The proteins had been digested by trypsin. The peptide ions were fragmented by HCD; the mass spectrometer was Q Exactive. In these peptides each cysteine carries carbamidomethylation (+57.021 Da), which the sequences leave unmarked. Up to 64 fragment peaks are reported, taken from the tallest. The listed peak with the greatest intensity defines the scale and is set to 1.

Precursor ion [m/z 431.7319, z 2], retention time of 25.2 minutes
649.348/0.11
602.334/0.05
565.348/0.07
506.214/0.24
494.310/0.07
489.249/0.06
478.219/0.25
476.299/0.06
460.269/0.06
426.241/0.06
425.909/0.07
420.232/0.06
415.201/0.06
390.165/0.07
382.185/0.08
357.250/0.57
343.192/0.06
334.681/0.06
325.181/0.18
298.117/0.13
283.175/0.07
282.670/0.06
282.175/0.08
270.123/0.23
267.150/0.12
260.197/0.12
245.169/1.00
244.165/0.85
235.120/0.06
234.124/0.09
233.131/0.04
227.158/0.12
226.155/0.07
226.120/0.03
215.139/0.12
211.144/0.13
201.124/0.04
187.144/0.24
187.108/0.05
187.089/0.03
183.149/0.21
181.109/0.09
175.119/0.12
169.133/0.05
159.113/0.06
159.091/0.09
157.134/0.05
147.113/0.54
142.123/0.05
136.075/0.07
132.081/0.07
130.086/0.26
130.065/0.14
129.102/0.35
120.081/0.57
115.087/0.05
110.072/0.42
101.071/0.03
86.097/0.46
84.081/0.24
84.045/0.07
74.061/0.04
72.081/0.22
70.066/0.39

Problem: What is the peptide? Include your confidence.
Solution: (pyro)-QWAHPIK (confidence 99%)

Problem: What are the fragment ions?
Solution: immonium P 70.066, a1 84.045, immonium K-NH3 84.081, immonium L/I 86.097, immonium Q 101.071, immonium H 110.072, y1-H2O 129.102, y1-NH3 130.086, y1 147.113, immonium W 159.091, y2 260.197, a2 270.123, y5^2 283.175, b2 298.117, y3 357.250, y4-H2O 476.299, a4 478.219, y4 494.310, b4 506.214, y5 565.348